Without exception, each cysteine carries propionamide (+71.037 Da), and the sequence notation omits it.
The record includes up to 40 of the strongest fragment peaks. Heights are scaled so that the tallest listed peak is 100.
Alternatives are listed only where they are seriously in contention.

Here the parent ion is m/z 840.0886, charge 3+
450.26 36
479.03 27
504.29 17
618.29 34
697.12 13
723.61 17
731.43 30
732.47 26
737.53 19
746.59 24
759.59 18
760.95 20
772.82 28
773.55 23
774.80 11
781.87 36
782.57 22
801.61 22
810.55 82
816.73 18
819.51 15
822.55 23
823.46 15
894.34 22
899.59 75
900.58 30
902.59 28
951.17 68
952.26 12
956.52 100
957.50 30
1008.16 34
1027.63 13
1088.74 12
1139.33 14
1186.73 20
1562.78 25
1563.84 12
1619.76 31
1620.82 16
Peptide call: AAVTGDTVGDPYKDTAGPAINPM[Oxidation]IK
ID confidence: 99%
Mods: oxidation on M23; Calculated monoisotopic mass: 2517.2421 Da; Precursor error: +0.7 ppm; Bond coverage: 10 of 24; Precursor neutral mass: 2517.244 Da
Annotation: {"y4": 504.29, "y5": 618.29, "y6": 731.43, "y8": 899.59, "y8^2": 450.26, "y9": 956.52, "y9^2": 479.03, "y10": 1027.63, "y17^2": 902.59, "y21^2": 1088.74, "y22^2": 1139.33, "b15^2": 746.59, "b16": 1562.78, "b16^2": 781.87, "b17": 1619.76, "b17^2": 810.55, "b19^2": 894.34, "b20^2": 951.17, "b21^2": 1008.16, "b24^2": 1186.73, "b15-H2O^2": 737.53, "b16-H2O^2": 772.82, "b17-H2O^2": 801.61, "y15^2 or y24^3": 816.73, "y8 iso1": 900.58, "y9 iso1": 957.50, "b16 iso1": 1563.84, "b17 iso1": 1620.82}

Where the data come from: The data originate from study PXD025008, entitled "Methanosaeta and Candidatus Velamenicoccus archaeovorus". Sample details: run type: fraction series; organism: Methanosaeta and Candidatus Velamenicoccus archaeovorus (enrichment culture); material: cells; medium: methanogenic medium with limonene as carbon source; extract: 10 000 S pellet (10kS cells); fraction: gel slice 04. The protein sample was treated with trypsin for digestion. The spectra come from LTQ Orbitrap Velos, and fragmentation was by CID. Low-resolution MS/MS; allow 0.5 m/z on fragment masses.